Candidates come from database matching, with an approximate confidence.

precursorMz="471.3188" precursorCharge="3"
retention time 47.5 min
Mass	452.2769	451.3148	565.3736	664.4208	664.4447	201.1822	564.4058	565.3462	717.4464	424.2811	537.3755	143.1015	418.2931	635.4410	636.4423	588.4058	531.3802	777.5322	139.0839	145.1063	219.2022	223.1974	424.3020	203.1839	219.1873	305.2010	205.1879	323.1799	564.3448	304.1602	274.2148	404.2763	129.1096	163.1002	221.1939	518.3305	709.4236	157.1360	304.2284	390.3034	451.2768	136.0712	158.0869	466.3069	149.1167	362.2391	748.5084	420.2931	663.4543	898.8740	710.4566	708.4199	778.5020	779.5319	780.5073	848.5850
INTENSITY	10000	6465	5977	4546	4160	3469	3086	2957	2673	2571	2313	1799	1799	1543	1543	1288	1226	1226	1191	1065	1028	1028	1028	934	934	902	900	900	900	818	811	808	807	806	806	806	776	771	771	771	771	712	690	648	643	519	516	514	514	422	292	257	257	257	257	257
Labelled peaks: b(1) at 452.28 | y(1) at 451.31 | b(2) at 565.37 | b(3) at 664.44 | y(2) at 564.41 | a(1) at 424.28 | a(2) at 537.38 | y(3) at 635.44 | a(3) at 636.44 | b(4) at 777.53 | y(5)++ at 424.30
Candidates:
#1 (itraq8)-FLVIALK(itraq8)	confident, 99%
Theoretical neutral mass: 1410.9424 Da; Error: -5.5 ppm; Share of listed intensity explained: 47%; Bonds covered: 6 of 6; Observed mass: 1410.935 Da

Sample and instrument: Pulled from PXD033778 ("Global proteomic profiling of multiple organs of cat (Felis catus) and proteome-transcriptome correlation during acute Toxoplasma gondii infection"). organism=Felis catus. Conditions of this sample: time: 7 days post-infection. Digestion was done with trypsin. Data were collected on TripleTOF 5600.